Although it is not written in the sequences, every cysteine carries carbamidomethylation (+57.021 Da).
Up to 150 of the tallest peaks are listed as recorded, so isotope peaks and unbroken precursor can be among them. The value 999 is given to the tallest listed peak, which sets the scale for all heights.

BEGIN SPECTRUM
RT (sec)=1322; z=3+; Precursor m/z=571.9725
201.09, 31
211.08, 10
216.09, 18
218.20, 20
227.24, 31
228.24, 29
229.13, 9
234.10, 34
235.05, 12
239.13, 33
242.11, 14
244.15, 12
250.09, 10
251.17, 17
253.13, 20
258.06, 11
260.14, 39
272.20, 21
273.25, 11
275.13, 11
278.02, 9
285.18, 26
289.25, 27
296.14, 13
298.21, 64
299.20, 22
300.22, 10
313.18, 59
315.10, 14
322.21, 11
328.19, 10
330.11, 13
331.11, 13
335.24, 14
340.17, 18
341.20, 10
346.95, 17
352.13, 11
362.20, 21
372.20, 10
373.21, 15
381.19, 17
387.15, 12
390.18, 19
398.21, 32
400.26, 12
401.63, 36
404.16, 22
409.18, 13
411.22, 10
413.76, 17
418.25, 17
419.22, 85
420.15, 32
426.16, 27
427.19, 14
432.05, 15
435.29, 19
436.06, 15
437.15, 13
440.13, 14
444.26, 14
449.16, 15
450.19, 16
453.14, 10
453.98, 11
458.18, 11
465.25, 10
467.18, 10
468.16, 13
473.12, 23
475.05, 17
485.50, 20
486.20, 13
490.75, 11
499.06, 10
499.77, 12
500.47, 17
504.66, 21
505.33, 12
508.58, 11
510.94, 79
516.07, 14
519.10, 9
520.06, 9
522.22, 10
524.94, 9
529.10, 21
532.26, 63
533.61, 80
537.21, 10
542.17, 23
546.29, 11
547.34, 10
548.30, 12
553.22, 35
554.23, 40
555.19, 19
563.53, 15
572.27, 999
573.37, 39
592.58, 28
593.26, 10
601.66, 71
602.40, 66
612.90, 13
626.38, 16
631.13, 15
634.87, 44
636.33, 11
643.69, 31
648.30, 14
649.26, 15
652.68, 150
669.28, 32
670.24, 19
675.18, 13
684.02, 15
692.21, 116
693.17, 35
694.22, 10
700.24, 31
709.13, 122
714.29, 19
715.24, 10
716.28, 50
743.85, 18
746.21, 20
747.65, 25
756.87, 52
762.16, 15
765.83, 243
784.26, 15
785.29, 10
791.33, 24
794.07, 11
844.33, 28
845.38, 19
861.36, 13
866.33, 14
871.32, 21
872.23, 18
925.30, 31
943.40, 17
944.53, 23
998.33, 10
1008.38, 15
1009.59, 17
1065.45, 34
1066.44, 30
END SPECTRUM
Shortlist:
1) AILLTHGHSDHIGGASK, probability 99%
Mass error: -0.1 ppm
Matched intensity: 25%
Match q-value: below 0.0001
Source protein: Probable metallo-hydrolase YybB (yybB, P37502)
Protein positions: 62-78
Taxon: Bacillus subtilis
Peaks accounted for: 765.83 [y15++], 652.68 [y13++], 709.13 [y14++], 419.22 [y5], 533.61 [y11++], 510.94 [y15+++], 601.66 [y12++], 298.21 [b3], 532.26 [y6], 1065.45 [y11], 234.10 [y2], 669.28 [y7], 420.15 [y5 isotope], 362.20 [y4], 871.32 [y9], 1008.38 [y10], 411.22 [b4]

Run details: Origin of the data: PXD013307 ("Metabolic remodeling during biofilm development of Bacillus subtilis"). The origin of the sample is Bacillus subtilis subsp. subtilis NCIB 3610 = ATCC 6051 = DSM 10. Time-resolved study of metabolic remodeling during pellicle biofilm development in Bacillus subtilis, combining metabolomics, transcriptomics and proteomics. Biofilm cells were sampled at time points from 8 to 32 hours of growth; these runs are proteomic analyses of late biofilm time points. The sample: strain: NCIB 3610; material: pellicle biofilm cells; time: 28 h. Proteins were proteolysed with trypsin. Fragmentation by HCD. MS2 resolution: low (0.5 m/z tolerance).